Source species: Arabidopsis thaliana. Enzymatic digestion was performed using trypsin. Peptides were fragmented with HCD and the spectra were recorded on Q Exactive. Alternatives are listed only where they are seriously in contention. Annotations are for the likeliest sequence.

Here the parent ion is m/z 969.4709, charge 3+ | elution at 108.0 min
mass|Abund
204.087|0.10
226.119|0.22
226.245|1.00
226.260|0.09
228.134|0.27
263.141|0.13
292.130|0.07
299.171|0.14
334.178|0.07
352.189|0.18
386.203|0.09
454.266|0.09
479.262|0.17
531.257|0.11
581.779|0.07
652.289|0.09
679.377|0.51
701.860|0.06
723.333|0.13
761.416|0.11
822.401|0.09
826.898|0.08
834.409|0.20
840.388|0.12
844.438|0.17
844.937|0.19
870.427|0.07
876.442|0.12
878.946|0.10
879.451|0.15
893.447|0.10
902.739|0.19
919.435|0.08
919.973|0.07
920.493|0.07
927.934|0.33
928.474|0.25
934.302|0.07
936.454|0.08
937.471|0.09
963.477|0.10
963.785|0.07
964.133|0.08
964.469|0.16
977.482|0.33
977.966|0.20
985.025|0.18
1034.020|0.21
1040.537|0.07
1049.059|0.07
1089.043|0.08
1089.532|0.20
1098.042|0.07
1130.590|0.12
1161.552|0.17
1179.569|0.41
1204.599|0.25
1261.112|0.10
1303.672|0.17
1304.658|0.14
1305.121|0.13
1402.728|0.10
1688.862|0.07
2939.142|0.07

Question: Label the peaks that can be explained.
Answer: y21^2 1179.569; y18^2 977.482; y17^2 927.934; b2 228.134; y18-H3PO4^2 928.474; y11 1204.599; y19^2 1034.020; y7 834.409; y20-NH3^2 1089.532; y16^2 isotope 844.937; y19-H3PO4^2 985.025; y12 1303.672; y16^2 844.438; y17-H3PO4^2 isotope 879.451; b3 299.171; y21-H3PO4^2 1130.590; b7 840.388; b5-H2O 531.257; y22^2 1261.112; y17-H3PO4^2 878.946; precursor-H2O^3 963.477; y13 1402.728; b4 386.203; b8-NH3 936.454; y20-H2O^2 1089.043; y17-NH3^2 919.435; internal-YQ 292.130; precursor-NH3^3 963.785; y20-H3PO4^2 1049.059; y20^2 1098.042; y13^2 701.860

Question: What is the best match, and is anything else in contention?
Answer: LNASYYQIVS(+79.97)PSTVVGAEISHNFTTK (high, 98%)

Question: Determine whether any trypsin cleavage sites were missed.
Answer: Zero.

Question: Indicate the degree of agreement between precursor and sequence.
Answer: That is an error of +0.3 ppm, since the calculated m/z is 969.4706.

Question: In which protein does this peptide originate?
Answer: Mitochondrial outer membrane protein porin 3 (VDAC3, Q9SMX3), residues 182 to 207; it is shared, with other genes numbering 3.

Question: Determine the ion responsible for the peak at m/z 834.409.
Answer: You are looking at y7 at m/z 834.409, which corresponds to the last 7 residues (SHNFTTK), charge 1+.